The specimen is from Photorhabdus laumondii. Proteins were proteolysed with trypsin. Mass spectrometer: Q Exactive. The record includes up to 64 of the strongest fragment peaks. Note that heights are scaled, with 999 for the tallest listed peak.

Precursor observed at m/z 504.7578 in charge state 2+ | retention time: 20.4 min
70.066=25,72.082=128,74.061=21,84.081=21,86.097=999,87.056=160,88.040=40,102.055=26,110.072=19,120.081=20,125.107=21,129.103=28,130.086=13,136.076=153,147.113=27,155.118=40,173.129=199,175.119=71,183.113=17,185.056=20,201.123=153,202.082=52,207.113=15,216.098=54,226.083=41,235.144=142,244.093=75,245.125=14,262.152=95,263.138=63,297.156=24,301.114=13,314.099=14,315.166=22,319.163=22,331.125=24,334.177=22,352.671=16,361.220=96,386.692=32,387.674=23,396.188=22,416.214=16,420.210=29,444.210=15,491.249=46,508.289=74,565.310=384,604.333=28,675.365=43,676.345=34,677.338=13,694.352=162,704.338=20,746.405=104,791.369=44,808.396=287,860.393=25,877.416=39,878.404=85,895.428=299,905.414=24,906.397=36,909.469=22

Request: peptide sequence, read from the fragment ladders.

Given a precursor m/z of 504.7578 and a charge of 2+, the neutral mass equals 1007.501 Da.

Stepping through the y ions from the C-terminus, beginning from water plus a proton (19.018):
y1 175.119: +156.101 = R
y2 262.152: +87.033 = S
y3 361.220: +99.068 = V
y4 508.289: +147.069 = F
y5 565.310: +57.021 = G
y6 694.352: +129.042 = E
y7 808.396: +114.044 = N
y8 895.428: +87.032 = S
Difference between MH+ and the last y ion: 113.08 = L/I

Reading from the N-terminal end, the b series starts at a proton (1.007):
b2 201.123: +200.116 = perhaps L/I + S, or T + V (order unknown)
b3 315.166: +114.043 = N
b4 444.210: +129.044 = E

For the matched peptide, LSNEGFVSR, the calculated mass is 1007.504 Da. The masses do not tell L from I, so that choice is not read from the ladders.

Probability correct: 0.99
Peaks accounted for:
175.119	y1
262.152	y2
361.220	y3
508.289	y4
565.310	y5
694.352	y6
808.396	y7
895.428	y8
201.123	b2
315.166	b3
444.210	b4
245.125	y2-NH3
676.345	y6-H2O
791.369	y7-NH3
396.188	y7-NH3++
877.416	y8-H2O
878.404	y8-NH3
183.113	b2-H2O
297.156	b3-H2O
173.129	a2
416.214	a4
202.082	int SN
216.098	int NE-CO
226.083	int NE-H2O
244.093	int NE
301.114	int NEG
331.125	int SNE
72.082	imm(V)
86.097	imm(L/I)
87.056	imm(N)
102.055	imm(E)
120.081	imm(F)
677.338	y6-H2O isotope
Probable second peptide in the scan: VYAAIATGDK, 2+, precursor 504.77. Ions: y1 147.113, b2 263.138, y3 319.163, b3 334.177, y4 420.210, y5 491.249, y6 604.333, y7 675.365, y8 746.405, y9 909.469